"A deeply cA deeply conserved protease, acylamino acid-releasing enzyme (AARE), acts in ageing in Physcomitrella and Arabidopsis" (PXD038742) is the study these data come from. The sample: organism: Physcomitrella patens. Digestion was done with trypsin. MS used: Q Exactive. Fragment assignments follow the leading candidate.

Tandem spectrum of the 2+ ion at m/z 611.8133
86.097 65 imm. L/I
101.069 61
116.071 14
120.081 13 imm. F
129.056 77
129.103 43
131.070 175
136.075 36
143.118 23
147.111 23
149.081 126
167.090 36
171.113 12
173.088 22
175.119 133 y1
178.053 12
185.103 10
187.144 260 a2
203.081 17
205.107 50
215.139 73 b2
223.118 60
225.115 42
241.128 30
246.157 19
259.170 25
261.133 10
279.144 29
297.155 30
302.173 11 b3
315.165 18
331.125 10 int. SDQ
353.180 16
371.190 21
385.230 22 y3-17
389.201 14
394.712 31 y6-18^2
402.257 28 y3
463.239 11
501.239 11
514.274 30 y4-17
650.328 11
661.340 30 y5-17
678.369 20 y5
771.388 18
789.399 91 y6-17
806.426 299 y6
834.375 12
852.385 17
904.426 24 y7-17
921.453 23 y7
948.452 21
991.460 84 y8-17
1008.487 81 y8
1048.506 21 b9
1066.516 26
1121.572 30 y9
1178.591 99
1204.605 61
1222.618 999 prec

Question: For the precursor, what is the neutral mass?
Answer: From (m/z − 1.00728) × 2 we get 1221.612 Da.

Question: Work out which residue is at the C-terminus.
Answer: Arginine, i.e. R.

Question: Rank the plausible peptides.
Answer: TLSDQFEARR, 99%

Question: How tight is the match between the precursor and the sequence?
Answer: From the calculated m/z, 611.8124, an error of +1.5 ppm follows.

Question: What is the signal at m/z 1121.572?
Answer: The ion y9 gives the peak at m/z 1121.572; it corresponds to the last 9 residues (LSDQFEARR), charge 1+.

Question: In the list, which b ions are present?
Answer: b2, b3 and b9.

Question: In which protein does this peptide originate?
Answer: Ribosomal protein L19 (LOC112274873, A9SUU6, Physcomitrium patens), residues 154 to 163 (shared; other genes: 6).